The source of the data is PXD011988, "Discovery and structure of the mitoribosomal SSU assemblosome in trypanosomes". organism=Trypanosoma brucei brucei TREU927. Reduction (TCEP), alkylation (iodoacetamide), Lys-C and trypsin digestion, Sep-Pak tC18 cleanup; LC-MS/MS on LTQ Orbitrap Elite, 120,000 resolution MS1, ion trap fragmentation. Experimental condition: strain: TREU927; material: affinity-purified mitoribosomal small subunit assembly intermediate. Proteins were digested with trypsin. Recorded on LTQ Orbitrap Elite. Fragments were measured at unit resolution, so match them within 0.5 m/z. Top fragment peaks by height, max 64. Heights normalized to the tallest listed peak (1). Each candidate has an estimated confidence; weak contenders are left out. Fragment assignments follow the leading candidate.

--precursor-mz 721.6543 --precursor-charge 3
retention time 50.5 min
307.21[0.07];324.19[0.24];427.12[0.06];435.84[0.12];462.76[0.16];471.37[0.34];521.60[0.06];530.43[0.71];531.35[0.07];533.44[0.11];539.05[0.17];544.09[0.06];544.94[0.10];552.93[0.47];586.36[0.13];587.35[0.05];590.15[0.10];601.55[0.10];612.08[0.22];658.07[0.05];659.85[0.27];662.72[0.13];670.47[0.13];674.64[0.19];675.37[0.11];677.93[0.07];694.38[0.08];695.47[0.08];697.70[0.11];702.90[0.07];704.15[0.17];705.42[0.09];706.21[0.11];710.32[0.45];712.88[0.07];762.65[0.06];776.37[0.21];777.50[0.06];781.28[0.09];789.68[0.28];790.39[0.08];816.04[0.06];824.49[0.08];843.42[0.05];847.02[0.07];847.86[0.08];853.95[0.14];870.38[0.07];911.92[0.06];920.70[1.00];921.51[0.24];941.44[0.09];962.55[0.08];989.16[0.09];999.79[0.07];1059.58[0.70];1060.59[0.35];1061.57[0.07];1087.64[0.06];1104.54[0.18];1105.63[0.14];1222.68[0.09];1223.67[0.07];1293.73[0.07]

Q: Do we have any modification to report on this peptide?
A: Modifications to report: none.

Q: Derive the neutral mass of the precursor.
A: Using (m/z − 1.00728) × 3, the mass is 2161.941 Da.

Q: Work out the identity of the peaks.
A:
533.44: y4
776.37: y6 +NE
962.55: y7 +W
1059.58: y8 +P
530.43: y8 2+
1222.68: y9 +Y
612.08: y9 2+
1293.73: y10 +A
789.68: y12 2+ +FH
847.02: y13 2+ +D
920.70: y14 2+ +F
989.16: y15 2+ +H
659.85: y15 3+
324.19: b2 +WH
586.36: b4 +FD
870.38: b6 +FH
435.84: b6 2+
941.44: b7 +A
1104.54: b8 +Y
552.93: b8 2+
601.55: b9 2+ +P
694.38: b10 2+ +W
816.04: b12 2+ +NE
705.42: a5
471.37: b3 or b7 2+
587.35: b4 isotope
777.50: y6 isotope
1060.59: y8 isotope
1105.63: b8 isotope
1223.67: y9 isotope

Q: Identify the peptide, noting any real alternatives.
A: {"WHFDFHAYPWNETQER": 0.99}

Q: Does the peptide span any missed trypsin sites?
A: None present.

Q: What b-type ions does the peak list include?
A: b2, b4, b6, b7, b8, b9, b10 and b12.

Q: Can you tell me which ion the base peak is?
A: The identity of the m/z 920.70 peak is y14 2+: the last 14 residues (FDFHAYPWNETQER), charge 2+.